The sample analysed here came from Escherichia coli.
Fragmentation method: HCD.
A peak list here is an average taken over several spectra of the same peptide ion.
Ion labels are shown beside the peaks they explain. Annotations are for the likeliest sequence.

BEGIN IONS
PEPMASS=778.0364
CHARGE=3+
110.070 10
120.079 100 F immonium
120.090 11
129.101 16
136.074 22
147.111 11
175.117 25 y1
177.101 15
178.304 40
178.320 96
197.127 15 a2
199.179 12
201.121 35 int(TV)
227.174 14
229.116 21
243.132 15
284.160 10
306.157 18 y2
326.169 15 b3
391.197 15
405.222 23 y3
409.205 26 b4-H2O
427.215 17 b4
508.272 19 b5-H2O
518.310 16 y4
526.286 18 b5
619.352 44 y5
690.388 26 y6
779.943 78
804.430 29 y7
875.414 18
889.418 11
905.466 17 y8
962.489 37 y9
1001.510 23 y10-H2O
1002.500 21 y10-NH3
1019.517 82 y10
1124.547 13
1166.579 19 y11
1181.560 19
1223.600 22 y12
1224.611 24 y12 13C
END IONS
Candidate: E[Glu->pyro-Glu]LTTVM[Oxidation]SN[Deamidated]SFGFGGTNATLVMR [firm, 99%]
PTMs: cyclisation to pyroglutamate on E1, oxidation on M6 and deamidation on N8; Chemical formula: C100H158N26O34S2; Calculated mass: 2331.0875 Da; Intensity explained: 60%; Backbone bonds with an ion: 15 of 21; Protein's organism: Escherichia coli